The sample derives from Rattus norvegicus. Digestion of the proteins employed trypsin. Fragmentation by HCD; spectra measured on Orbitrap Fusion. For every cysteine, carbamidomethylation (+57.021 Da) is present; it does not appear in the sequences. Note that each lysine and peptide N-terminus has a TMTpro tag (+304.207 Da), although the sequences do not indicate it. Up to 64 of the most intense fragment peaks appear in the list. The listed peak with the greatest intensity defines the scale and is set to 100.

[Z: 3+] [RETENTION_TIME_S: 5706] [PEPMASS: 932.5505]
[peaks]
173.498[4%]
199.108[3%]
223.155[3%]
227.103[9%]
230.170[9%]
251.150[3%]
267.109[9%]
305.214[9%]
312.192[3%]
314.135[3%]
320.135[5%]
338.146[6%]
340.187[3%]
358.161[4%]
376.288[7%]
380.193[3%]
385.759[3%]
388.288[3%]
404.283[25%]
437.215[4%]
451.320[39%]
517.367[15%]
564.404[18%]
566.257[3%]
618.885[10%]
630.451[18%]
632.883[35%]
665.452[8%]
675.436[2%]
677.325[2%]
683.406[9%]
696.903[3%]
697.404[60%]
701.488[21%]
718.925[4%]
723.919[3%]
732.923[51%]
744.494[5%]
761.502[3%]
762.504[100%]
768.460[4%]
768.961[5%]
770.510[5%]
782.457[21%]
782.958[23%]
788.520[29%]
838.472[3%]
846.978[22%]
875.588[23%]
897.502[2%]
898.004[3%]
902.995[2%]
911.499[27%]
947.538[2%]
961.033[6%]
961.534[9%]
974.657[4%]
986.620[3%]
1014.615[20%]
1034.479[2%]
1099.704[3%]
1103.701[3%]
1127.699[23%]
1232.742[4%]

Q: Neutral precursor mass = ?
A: In daltons, 2794.630, from (m/z − 1.00728) × 3.

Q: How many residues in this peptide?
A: 20 residues long.

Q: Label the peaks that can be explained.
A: 451.320 -> y1 +K, 564.404 -> y2 +L, 665.452 -> y3 +T, 762.504 -> y4 +P, 875.588 -> y5 +L, 974.657 -> y6 +V, 1103.701 -> y7 +E, 1232.742 -> y8 +E, 404.283 -> b1 +V, 517.367 -> b2 +L, 630.451 -> b3 +L, 701.488 -> b4 +A, 788.520 -> b5 +S, 1014.615 -> b7 +PE, 1127.699 -> b8 +L, 632.883 -> b9²⁺ +H, 697.404 -> b10²⁺ +E, 732.923 -> b11²⁺ +A, 782.457 -> b12²⁺ +V, 846.978 -> b13²⁺ +E, 911.499 -> b14²⁺ +E, 961.033 -> b15²⁺ +V, 744.494 -> y4-H2O, 770.510 -> b5-H2O, 723.919 -> b11-H2O²⁺, 376.288 -> a1, 986.620 -> a7, 1099.704 -> a8, 199.108 -> int(PT), 223.155 -> int(LH-CO), 227.103 -> int(PE), 251.150 -> int(LH), 267.109 -> int(HE), 312.192 -> int(LPT), 314.135 -> int(SPE), 320.135 -> int(HEA-H2O), 338.146 -> int(HEA), 340.187 -> int(PEL), 358.161 -> int(VEE), 380.193 -> int(ELH), 437.215 -> int(HEAV), 677.325 -> int(PELHEA), 305.214 -> intact tag, 782.958 -> b12²⁺+i, 961.534 -> b15²⁺+i

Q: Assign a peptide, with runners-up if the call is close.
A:
  VLLASPELHEAVEEVLPTLK, 99%

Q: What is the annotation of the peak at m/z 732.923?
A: The ion b11²⁺ accounts for m/z 732.923: the first 11 residues (VLLASPELHEA), charge 2+.

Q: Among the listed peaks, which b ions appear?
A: b1, b2, b3, b4, b5, b7, b8, b9, b10, b11, b12, b13, b14 and b15.

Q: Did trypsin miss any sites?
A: Zero.